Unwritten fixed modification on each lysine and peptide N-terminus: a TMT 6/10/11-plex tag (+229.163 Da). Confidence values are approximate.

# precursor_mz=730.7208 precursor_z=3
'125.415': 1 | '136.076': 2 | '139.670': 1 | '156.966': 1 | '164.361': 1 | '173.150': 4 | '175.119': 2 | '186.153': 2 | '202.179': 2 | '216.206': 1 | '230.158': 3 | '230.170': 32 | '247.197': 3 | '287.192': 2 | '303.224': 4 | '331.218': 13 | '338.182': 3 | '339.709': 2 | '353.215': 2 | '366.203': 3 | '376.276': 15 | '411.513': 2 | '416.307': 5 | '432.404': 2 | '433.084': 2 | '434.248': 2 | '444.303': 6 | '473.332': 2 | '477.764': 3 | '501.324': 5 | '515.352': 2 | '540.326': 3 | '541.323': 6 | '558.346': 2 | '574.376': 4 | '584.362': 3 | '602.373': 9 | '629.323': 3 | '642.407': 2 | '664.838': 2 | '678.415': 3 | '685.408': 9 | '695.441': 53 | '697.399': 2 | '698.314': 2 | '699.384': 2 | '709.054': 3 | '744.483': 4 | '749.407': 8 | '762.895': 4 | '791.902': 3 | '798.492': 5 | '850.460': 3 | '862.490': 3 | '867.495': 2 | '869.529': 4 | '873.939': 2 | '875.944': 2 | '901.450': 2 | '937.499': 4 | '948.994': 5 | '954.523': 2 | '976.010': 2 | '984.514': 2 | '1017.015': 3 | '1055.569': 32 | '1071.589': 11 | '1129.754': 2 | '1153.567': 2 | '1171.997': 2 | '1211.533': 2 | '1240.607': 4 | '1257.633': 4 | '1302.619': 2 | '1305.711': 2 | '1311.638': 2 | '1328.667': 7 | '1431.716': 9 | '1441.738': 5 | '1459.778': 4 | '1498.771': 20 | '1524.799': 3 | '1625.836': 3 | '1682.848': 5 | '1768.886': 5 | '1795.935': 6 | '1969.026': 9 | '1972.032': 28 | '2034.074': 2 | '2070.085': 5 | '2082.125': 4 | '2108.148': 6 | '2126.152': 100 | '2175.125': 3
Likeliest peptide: TLGTM[Oxidation]IASDTSGDYRK
Conf.: 0.99
Modified residues: oxidation on M5; Elemental formula: C87[13C]8H158N22[15N]2O32S; Calculated monoisotopic mass: 2189.1404 Da; Share of listed intensity explained: 51%; Observed mass: 2189.141 Da; Order taken from the database: S8-D9, G12-D13, Y14-R15
Identified fragments:
- imm Y, 136.076
- cleaved tag, 230.170
- a1, 303.224
- b1, 331.218
- y3-17^2, 339.709
- y1, 376.276
- a2, 416.307
- y5^2, 434.248
- b2, 444.303
- a3, 473.332
- y6^2, 477.764
- b3, 501.324
- y2-17, 515.352
- a4, 574.376
- b4-18, 584.362
- b4, 602.373
- y9^2, 629.323
- y10^2, 664.838
- y3-17, 678.415
- b5-64, 685.408
- y3, 695.441
- b5, 749.407
- b6-64, 798.492
- y5-17, 850.460
- b6, 862.490
- y5, 867.495
- b7-64, 869.529
- y14^2, 873.939
- y6-17, 937.499
- y6, 954.523
- y7, 1055.569
- b9-64, 1071.589
- y8-17, 1153.567
- y9-17, 1240.607
- y9, 1257.633
- y10-17, 1311.638
- y10, 1328.667
- b13-64, 1431.716
- y11, 1441.738
- y13-64, 1625.836
- y14-64, 1682.848
- y15-64, 1795.935

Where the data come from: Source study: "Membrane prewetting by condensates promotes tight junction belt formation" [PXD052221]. Organism(s): Canis lupus familiaris. Conditions of this sample: strain: MDCK-II. Proteolysis was carried out with trypsin. The mass spectrometer was Orbitrap Fusion Lumos.